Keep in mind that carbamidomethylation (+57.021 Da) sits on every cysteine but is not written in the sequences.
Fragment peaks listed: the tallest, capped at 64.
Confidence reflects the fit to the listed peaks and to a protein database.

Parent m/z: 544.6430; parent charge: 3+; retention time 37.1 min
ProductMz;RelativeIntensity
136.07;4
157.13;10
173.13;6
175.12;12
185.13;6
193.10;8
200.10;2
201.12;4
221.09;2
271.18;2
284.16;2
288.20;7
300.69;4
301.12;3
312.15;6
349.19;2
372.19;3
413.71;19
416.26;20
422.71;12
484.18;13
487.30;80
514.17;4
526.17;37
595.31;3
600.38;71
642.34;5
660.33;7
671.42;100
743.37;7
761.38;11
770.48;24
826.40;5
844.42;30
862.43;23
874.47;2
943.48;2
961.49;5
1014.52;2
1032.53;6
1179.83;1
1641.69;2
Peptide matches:
- GYKPVDTTVALAQIR [99%]
Modified residues: none
Intensity explained: 83%
Bonds covered: 11 of 14
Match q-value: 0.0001
Stretches of unproven order: G1-Y2, P4-D6
What each peak is: {"175.12": "y1", "288.20": "y2", "416.26": "y3", "487.30": "y4", "600.38": "y5", "300.69": "y5^2+", "671.42": "y6", "770.48": "y7", "221.09": "b2", "349.19": "b3", "660.33": "b6", "761.38": "b7", "862.43": "b8", "961.49": "b9", "1032.53": "b10", "271.18": "y2-NH3", "743.37": "b7-H2O", "372.19": "b7-H2O^2+", "844.42": "b8-H2O", "422.71": "b8-H2O^2+", "943.48": "b9-H2O", "1014.52": "b10-H2O", "193.10": "a2", "157.13": "internal AL-CO", "173.13": "internal TV-CO", "185.13": "internal AL", "200.10": "internal AQ", "201.12": "internal TV", "312.15": "internal PVD", "136.07": "Y immonium"}

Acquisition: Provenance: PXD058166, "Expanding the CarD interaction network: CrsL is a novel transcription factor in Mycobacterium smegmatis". The material is from Mycolicibacterium smegmatis. For digestion, trypsin was used. The instrument was Orbitrap Fusion Lumos, and the fragmentation method was HCD.